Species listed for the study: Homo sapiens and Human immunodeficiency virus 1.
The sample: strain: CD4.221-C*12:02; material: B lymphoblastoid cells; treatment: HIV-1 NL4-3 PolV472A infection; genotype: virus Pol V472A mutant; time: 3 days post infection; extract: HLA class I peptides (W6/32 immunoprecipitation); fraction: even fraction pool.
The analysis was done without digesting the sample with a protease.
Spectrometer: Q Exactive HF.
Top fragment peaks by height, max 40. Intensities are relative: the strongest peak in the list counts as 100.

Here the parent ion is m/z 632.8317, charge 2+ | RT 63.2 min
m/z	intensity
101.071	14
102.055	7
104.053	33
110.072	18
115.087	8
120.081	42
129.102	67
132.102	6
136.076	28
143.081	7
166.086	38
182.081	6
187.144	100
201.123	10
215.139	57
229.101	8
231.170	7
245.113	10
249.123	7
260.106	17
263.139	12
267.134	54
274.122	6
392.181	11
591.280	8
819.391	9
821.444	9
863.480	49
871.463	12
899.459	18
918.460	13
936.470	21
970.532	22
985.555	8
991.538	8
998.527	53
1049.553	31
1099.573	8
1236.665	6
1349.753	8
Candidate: AAMQPRMLVTF
Conf.: firm
Formula: C56H93N15O14S2
Calculated mass: 1263.6468 Da
Intensity explained: 44%
Cleavages seen: 6 of 10
Taxon: Homo sapiens
Observed mass: 1263.649 Da
Order not fixed by the main ion series: P5-L8
Interpreted peaks:
mz,ion
166.09,y1+
267.13,y2+
863.48,y7+
991.54,y8+
143.08,b2+
274.12,b3+
899.46,b8+
998.53,b9+
1099.57,b10+
249.12,y2-H2O+
115.09,a2+
871.46,a8+
970.53,a9+
101.07,Imm-Q
104.05,Imm-M
120.08,Imm-F